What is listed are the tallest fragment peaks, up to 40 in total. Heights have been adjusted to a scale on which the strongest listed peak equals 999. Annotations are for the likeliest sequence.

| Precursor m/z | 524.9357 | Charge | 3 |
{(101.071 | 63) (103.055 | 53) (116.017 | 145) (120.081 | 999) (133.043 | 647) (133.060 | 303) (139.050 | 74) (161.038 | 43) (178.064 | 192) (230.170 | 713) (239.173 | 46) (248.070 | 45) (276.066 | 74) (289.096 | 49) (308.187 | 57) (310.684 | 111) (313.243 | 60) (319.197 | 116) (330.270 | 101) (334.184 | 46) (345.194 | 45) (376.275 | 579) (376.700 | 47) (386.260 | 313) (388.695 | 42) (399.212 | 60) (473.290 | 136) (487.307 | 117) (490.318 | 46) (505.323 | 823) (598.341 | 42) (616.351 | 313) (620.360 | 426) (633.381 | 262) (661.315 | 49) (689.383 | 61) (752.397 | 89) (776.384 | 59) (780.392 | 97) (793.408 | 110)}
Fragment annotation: 376.275 [y1 +K(+229.16)], 505.323 [y2 +E], 633.381 [y3 +Q], 793.408 [y4 +C(+57.02)], 620.360 [b3 +FK(+229.16)D], 310.684 [b3++], 780.392 [b4 +C(+57.02)], 487.307 [y2-H2O], 616.351 [y3-NH3], 308.187 [y3-H2O++], 776.384 [y4-NH3], 388.695 [y4-NH3++], 752.397 [a4], 248.070 [internal DC(+57.02)-CO], 276.066 [internal DC(+57.02)], 289.096 [internal C(+57.02)Q], 473.290 [internal K(+229.16)D], 101.071 [Q immonium], 120.081 [F immonium], 133.043 [C(cam) immonium], 230.170 [whole tag]
Possible sequences:
1. FK(+229.16)DC(+57.02)C(+57.02)QEK(+229.16) [very strong]
Modified residues: a TMT 6/10/11-plex tag on K2, carbamidomethylation on C4, carbamidomethylation on C5 and a TMT 6/10/11-plex tag on K8; Formula: C61[13C]8H111N15[15N]2O20S2; Precursor mass error: +0.7 ppm; Matched intensity: 76%; Bond coverage: 5 of 7; Observed mass: 1571.785 Da; Residues whose order the peaks leave open: F1-D3

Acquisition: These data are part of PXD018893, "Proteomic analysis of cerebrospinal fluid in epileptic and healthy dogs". Origin (species): Canis lupus familiaris. Cleavage enzyme: trypsin. Instrument used: Q Exactive Plus.